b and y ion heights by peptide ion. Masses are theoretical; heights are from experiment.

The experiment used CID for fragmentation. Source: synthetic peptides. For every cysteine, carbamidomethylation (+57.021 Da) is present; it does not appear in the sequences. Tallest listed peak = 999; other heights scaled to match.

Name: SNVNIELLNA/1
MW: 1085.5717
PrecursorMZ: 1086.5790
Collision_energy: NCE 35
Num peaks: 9
528.278 40 b5
559.309 50 y5
657.320 80 b6
672.393 10 y6
770.404 250 b7
786.436 20 y7
883.488 999 b8
885.504 30 y8
997.531 460 b9

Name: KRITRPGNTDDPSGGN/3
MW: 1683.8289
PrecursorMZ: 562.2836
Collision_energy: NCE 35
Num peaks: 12
190.082 40 y2
247.104 70 y3
328.222 10 b5²⁺
431.188 240 y5
512.804 50 b9²⁺
546.215 30 y6
570.318 150 b10²⁺
627.831 939 b11²⁺
676.357 70 b12²⁺
719.873 300 b13²⁺
748.384 490 b14²⁺
776.895 999 b15²⁺

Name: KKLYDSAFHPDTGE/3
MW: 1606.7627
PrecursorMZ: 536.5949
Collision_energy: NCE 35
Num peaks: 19
205.082 30 y2
306.130 20 y3
324.689 30 b5²⁺
368.205 20 b6²⁺
403.724 60 b7²⁺
477.258 20 b8²⁺
480.707 20 y9²⁺
518.209 70 y5
545.788 50 b9²⁺
648.372 40 b5
651.828 120 b11²⁺
655.268 20 y6
702.351 280 b12²⁺
730.862 999 b13²⁺
735.404 10 b6
740.341 150 y13²⁺
802.337 50 y7
873.374 20 y8
960.406 20 y9

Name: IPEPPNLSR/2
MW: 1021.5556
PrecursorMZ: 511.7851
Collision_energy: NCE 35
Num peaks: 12
211.144 60 b2
262.151 50 y2
293.669 50 y5²⁺
340.187 140 b3
342.195 420 y6²⁺
375.235 20 y3
455.243 999 y8²⁺
489.278 20 y4
586.331 60 y5
683.383 599 y6
812.426 180 y7
909.479 40 y8

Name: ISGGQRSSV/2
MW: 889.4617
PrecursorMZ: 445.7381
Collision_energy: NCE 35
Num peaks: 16
201.123 300 b2
205.118 30 y2
288.659 30 y5²⁺
292.150 20 y3
315.166 20 b4
317.169 160 y6²⁺
345.680 100 y7²⁺
387.199 120 b8²⁺
389.196 150 y8²⁺
576.310 60 y5
599.326 50 b6
633.331 80 y6
686.358 50 b7
690.353 999 y7
773.390 50 b8
777.385 420 y8

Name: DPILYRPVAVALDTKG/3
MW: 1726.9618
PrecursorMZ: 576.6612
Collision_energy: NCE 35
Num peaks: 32
213.087 30 b2
302.669 10 y6²⁺
305.182 90 y3
326.171 190 b3
352.203 20 y7²⁺
379.713 70 b6²⁺
420.209 50 y4
428.240 10 b7²⁺
439.255 200 b4
477.774 60 b8²⁺
485.782 70 y10²⁺
513.293 80 b9²⁺
533.293 110 y5
562.827 170 b10²⁺
563.833 120 y11²⁺
598.345 130 b11²⁺
602.318 30 b5
604.330 110 y6
645.364 999 y12²⁺
654.887 30 b12²⁺
701.906 939 y13²⁺
703.398 280 y7
712.401 60 b13²⁺
758.420 320 b6
762.925 40 b14²⁺
774.436 20 y8
826.972 20 b15²⁺
855.472 10 b7
954.541 20 b8
970.557 50 y10
1025.578 40 b9
1124.646 30 b10